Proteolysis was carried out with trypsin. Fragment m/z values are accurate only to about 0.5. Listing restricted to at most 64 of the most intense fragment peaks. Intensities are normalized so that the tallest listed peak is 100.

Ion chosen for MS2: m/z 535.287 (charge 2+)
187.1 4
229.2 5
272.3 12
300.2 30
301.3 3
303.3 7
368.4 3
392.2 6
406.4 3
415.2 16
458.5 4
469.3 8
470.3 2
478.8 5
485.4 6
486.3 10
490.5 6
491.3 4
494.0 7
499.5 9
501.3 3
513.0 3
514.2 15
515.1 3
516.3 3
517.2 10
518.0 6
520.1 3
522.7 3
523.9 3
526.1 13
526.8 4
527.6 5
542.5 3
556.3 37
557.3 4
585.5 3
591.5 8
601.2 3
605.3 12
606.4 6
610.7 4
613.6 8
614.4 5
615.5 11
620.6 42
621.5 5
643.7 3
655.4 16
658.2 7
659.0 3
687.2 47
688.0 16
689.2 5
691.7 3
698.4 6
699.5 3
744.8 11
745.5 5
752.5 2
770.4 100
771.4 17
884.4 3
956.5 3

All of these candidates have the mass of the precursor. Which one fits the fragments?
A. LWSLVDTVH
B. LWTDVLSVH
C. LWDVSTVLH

LWDVSTVLH, candidate C. Matched b and y ions stand at 4 for A, 6 for B and 11 for C.

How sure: 99%
Fragment assignments:
  770.4 y7
  556.3 y5
  300.2 b2
  771.4 y7+i
  415.2 b3
  655.4 y6
  514.2 b4
  526.1 prec-H2O²⁺
  272.3 a2
  486.3 a4
  469.3 y4
  478.8 y8²⁺
  557.3 y5+i
  368.4 y3
  956.5 y8
  515.1 b4+i
  470.3 y4+i